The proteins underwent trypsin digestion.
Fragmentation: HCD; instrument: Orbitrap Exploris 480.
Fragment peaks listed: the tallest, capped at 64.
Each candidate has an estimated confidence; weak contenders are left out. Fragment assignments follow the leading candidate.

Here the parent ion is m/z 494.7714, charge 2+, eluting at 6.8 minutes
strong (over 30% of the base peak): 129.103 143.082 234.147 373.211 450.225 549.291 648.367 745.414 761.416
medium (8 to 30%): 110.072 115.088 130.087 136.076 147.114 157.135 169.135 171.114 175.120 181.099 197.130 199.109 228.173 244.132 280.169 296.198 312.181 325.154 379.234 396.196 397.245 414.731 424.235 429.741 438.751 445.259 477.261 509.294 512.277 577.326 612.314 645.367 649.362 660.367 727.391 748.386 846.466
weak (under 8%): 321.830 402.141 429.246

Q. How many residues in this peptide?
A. It contains 10 residues.

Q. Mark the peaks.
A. 147.114 (y1), 234.147 (y2), 450.225 (y4), 549.291 (y5), 648.367 (y6), 745.414 (y7), 373.211 (y7^2+), 846.466 (y8), 143.082 (b2), 244.132 (b3), 129.103 (y1-H2O), 130.087 (y1-NH3), 414.731 (y8-H2O^2+), 115.088 (a2), 169.135 (internal-PV-CO), 171.114 (internal-TP-CO), 181.099 (internal-TP-H2O), 197.130 (internal-PV), 199.109 (internal-TP), 296.198 (internal-PVV), 397.245 (internal-TPVV), 512.277 (internal-PVVTD)

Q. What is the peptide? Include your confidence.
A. {"AATPVVTDSK": "99%"}

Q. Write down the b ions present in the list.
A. b2 and b3.